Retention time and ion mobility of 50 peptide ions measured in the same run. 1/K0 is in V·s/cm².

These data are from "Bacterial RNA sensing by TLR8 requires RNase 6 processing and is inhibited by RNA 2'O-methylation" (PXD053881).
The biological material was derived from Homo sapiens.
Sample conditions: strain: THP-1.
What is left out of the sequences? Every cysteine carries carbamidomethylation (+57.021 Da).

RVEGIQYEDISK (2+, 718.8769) RT 27.9 min; 1/K0 = 0.976
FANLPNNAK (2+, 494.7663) RT 19.5 min; 1/K0 = 0.821
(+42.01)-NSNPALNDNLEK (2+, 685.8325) RT 32.0 min; 1/K0 = 0.946
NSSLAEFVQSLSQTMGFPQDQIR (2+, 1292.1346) RT 95.1 min; 1/K0 = 1.305
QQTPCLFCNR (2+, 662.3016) RT 35.3 min; 1/K0 = 0.932
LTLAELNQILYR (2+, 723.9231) RT 85.0 min; 1/K0 = 1.025
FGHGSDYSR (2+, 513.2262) RT 6.9 min; 1/K0 = 0.847
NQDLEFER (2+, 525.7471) RT 24.9 min; 1/K0 = 0.860
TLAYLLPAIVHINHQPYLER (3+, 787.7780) RT 79.0 min; 1/K0 = 0.990
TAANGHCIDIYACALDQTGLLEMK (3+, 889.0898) RT 81.3 min; 1/K0 = 0.990
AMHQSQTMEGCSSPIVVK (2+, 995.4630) RT 28.1 min; 1/K0 = 1.150
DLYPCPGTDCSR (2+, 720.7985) RT 31.8 min; 1/K0 = 0.968
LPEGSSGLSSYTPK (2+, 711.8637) RT 39.1 min; 1/K0 = 0.991
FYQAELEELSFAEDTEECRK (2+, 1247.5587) RT 71.6 min; 1/K0 = 1.368
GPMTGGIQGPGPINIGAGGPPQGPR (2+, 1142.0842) RT 66.1 min; 1/K0 = 1.187
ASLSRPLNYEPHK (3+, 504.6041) RT 18.6 min; 1/K0 = 0.772
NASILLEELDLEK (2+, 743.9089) RT 81.6 min; 1/K0 = 1.010
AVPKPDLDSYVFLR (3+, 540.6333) RT 70.0 min; 1/K0 = 0.864
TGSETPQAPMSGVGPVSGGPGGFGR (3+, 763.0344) RT 59.2 min; 1/K0 = 0.890
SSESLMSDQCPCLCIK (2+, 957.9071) RT 58.9 min; 1/K0 = 1.127
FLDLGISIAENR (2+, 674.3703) RT 77.3 min; 1/K0 = 0.962
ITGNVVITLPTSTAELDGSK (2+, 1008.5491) RT 73.5 min; 1/K0 = 1.207
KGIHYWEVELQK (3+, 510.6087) RT 41.4 min; 1/K0 = 0.812
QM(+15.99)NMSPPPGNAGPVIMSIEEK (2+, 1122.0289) RT 66.6 min; 1/K0 = 1.200
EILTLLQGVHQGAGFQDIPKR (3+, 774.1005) RT 71.2 min; 1/K0 = 1.015
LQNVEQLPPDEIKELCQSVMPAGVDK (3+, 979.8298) RT 79.6 min; 1/K0 = 1.035
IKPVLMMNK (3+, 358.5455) RT 27.7 min; 1/K0 = 0.718
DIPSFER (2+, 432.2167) RT 35.3 min; 1/K0 = 0.774
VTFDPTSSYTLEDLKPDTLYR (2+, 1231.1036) RT 77.8 min; 1/K0 = 1.313
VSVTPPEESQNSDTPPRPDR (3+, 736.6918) RT 27.6 min; 1/K0 = 0.896
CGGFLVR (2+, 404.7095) RT 26.3 min; 1/K0 = 0.732
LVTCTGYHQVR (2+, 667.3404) RT 12.5 min; 1/K0 = 0.966
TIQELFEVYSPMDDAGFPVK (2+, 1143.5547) RT 89.3 min; 1/K0 = 1.227
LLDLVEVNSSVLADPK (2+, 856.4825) RT 79.5 min; 1/K0 = 1.122
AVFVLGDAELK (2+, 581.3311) RT 66.8 min; 1/K0 = 0.931
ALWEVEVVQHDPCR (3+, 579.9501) RT 58.7 min; 1/K0 = 0.825
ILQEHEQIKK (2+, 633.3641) RT 7.2 min; 1/K0 = 0.928
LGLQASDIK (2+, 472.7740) RT 31.7 min; 1/K0 = 0.828
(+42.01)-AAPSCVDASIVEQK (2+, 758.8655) RT 48.9 min; 1/K0 = 1.056
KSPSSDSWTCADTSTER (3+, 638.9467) RT 17.2 min; 1/K0 = 0.840
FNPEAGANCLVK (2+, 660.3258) RT 41.6 min; 1/K0 = 0.960
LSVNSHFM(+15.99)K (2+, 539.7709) RT 14.9 min; 1/K0 = 0.893
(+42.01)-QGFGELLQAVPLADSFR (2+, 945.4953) RT 93.4 min; 1/K0 = 1.142
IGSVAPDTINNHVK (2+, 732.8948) RT 23.3 min; 1/K0 = 1.024
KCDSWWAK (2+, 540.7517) RT 21.4 min; 1/K0 = 0.864
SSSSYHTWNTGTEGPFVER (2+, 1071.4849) RT 44.9 min; 1/K0 = 1.178
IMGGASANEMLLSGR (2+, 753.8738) RT 54.4 min; 1/K0 = 1.011
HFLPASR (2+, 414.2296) RT 10.6 min; 1/K0 = 0.807
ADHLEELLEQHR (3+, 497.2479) RT 41.6 min; 1/K0 = 0.788
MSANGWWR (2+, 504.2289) RT 46.9 min; 1/K0 = 0.819